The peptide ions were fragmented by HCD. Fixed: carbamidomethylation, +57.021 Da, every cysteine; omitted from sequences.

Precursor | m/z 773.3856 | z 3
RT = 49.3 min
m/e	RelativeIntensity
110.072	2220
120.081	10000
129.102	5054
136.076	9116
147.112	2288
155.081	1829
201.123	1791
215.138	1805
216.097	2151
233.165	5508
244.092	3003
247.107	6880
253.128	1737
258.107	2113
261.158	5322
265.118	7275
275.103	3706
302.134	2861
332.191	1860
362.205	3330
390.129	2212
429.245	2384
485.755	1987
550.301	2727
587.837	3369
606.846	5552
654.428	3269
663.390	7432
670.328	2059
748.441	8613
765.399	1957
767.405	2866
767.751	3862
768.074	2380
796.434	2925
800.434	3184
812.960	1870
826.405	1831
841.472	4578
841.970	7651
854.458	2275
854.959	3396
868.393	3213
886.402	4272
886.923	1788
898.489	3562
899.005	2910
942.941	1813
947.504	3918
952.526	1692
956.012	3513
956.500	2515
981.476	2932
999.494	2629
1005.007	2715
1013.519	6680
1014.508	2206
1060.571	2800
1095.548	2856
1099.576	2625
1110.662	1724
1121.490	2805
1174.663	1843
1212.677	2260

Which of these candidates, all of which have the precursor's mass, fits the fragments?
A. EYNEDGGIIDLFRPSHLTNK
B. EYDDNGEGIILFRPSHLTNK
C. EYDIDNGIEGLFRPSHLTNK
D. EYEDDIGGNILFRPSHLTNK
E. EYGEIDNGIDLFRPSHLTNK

Final answer: B, EYDDNGEGIILFRPSHLTNK.

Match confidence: 99%
Fragment ions: 147.112 = y1, 261.158 = y2, 362.205 = y3, 796.434 = y7, 952.526 = y8, 550.301 = y9++, 1212.677 = y10, 606.846 = y10++, 663.390 = y11++, 748.441 = y13++, 812.960 = y14++, 841.472 = y15++, 898.489 = y16++, 956.012 = y17++, 1013.519 = y18++, 129.102 = y1-H2O, 947.504 = y17-NH3++, 1005.007 = y18-NH3++, 275.103 = b2-H2O, 390.129 = b3-H2O, 265.118 = a2, 215.138 = internal LT, 216.097 = internal TN, 244.092 = internal GEG, 110.072 = imm(H), 120.081 = imm(F), 136.076 = imm(Y), 841.970 = y15++ isotope